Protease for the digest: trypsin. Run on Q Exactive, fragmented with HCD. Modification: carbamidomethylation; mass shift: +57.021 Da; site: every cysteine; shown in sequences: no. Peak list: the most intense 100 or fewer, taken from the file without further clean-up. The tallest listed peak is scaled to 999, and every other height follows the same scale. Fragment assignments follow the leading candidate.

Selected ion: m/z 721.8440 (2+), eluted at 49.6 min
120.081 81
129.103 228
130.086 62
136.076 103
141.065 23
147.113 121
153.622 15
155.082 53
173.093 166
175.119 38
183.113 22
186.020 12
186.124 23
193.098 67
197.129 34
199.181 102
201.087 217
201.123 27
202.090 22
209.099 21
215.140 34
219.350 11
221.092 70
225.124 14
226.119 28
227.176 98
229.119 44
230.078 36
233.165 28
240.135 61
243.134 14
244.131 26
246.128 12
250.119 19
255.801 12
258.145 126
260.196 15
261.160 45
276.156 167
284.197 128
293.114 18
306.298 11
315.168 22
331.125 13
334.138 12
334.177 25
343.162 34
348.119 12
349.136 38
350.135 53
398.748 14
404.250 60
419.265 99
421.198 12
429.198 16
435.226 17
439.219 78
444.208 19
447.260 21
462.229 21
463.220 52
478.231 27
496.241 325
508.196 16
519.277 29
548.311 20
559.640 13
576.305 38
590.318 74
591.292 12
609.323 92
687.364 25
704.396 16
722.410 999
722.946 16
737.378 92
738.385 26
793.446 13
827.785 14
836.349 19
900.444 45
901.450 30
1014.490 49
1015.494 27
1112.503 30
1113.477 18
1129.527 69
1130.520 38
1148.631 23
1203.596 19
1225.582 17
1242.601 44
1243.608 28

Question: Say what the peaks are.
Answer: 129.103 -> y1-H2O, 201.087 -> b2, 276.156 -> y2, 173.093 -> a2, 258.145 -> y2-H2O, 147.113 -> y1, 136.076 -> Y immonium, 737.378 -> y6, 120.081 -> F immonium, 590.318 -> y5, 1129.527 -> y9, 130.086 -> y1-NH3, 404.250 -> y3, 1014.490 -> y8, 900.444 -> y7, 1242.601 -> y10, 343.162 -> internal-LDN, 901.450 -> y7 iso1, 1112.503 -> y9-NH3, 519.277 -> y4, 1243.608 -> y10 iso1, 1015.494 -> y8 iso1, 738.385 -> y6 iso1, 202.090 -> b2 iso1, 315.168 -> internal-ADK, 444.208 -> internal-ADKQ(deam), 836.349 -> b7-NH3, 1225.582 -> y10-NH3, 429.198 -> b4, 334.138 -> internal-FAD

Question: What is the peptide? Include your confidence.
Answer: AELDNYFADKQ(deam)K (very strong)

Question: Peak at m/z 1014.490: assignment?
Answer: The peak at m/z 1014.490 is the ion y8, which here means the last 8 residues (NYFADKQK), charge 1+.

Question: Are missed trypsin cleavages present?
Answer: 1 missed: after K10.

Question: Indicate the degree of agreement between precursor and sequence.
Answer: Compared with the calculated m/z (721.8435), the error amounts to +0.6 ppm.

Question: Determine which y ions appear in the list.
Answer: y1, y2, y3, y4, y5, y6, y7, y8, y9 and y10.